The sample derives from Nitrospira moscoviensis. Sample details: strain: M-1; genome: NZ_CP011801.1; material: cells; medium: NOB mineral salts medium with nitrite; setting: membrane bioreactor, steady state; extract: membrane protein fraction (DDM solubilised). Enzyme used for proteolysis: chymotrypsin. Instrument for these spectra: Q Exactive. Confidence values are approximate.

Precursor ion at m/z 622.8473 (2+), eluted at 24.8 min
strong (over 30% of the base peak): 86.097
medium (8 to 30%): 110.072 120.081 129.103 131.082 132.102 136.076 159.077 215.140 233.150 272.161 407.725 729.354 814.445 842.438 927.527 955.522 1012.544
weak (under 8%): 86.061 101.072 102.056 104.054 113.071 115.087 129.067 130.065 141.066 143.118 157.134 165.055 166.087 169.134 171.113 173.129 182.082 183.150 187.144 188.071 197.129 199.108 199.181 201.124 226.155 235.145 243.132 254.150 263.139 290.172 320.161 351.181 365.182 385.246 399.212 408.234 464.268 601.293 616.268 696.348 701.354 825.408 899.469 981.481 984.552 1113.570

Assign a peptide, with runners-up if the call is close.
LSERDQLIGTL, probability 99%

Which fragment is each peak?
86.097 -> imm. L/I; 101.072 -> imm. Q; 102.056 -> imm. E; 131.082 -> int(GT-CO); 132.102 -> y1; 141.066 -> int(GT-H2O); 143.118 -> int(IG-CO); 159.077 -> int(GT); 171.113 -> int(IG); 173.129 -> a2; 201.124 -> b2; 215.140 -> y2-H2O; 233.150 -> y2; 272.161 -> y3-H2O; 290.172 -> y3; 365.182 -> b6(2+); 385.246 -> y4-H2O; 601.293 -> b5; 701.354 -> a6; 729.354 -> b6; 814.445 -> a7; 825.408 -> b7-NH3; 842.438 -> b7; 927.527 -> a8; 955.522 -> b8; 984.552 -> a9; 1012.544 -> b9

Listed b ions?
b2, b5, b6, b7, b8 and b9.

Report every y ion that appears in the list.
y1, y2 and y3.

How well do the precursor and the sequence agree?
Referenced to the computed m/z of 622.8459, the error is +2.3 ppm.

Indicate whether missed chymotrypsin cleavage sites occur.
After L1 and L7; 2 in total.